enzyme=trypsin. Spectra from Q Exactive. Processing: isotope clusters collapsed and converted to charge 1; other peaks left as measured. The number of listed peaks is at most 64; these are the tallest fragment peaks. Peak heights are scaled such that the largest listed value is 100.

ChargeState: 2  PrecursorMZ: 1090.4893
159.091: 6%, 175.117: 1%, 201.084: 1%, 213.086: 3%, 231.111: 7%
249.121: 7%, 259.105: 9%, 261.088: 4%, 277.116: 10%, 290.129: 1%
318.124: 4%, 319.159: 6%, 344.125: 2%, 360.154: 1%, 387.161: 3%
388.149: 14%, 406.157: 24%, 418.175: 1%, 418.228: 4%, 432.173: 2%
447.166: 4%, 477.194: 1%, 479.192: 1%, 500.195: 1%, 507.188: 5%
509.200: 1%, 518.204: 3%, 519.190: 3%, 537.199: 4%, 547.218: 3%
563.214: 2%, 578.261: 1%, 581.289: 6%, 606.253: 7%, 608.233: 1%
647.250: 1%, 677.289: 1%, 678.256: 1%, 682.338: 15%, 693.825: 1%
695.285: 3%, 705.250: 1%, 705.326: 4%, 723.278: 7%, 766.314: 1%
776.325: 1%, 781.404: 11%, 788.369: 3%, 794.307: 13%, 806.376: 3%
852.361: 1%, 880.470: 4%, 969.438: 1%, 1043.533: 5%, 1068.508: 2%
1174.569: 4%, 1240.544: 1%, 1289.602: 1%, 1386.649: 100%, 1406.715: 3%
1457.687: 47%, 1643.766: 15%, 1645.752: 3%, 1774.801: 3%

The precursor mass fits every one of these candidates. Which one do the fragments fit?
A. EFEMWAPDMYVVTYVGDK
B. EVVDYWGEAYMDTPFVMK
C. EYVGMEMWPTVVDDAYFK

A, peptide EFEMWAPDMYVVTYVGDK.

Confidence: 99%
Annotated peaks: 159.091 = imm(W); 213.086 = internal-PD; 249.121 = a(2); 259.105 = b(2)-H2O; 261.088 = internal-EM; 277.116 = b(2); 290.129 = internal-MW-CO; 318.124 = internal-MW; 319.159 = y(3); 344.125 = internal-PDM; 388.149 = b(3)-H2O; 406.157 = b(3); 418.228 = y(4); 447.166 = internal-EMW; 507.188 = internal-PDMY; 509.200 = a(4); 518.204 = internal-EMWA; 519.190 = b(4)-H2O; 537.199 = b(4); 581.289 = y(5); 606.253 = internal-PDMYV; 682.338 = y(6); 693.825 = y(12) 2+; 695.285 = a(5); 705.326 = internal-PDMYVV; 723.278 = b(5); 766.314 = a(6); 781.404 = y(7); 794.307 = b(6); 880.470 = y(8); 1043.533 = y(9); 1174.569 = y(10); 1289.602 = y(11); 1386.649 = y(12); 1457.687 = y(13); 1643.766 = y(14); 1774.801 = y(15)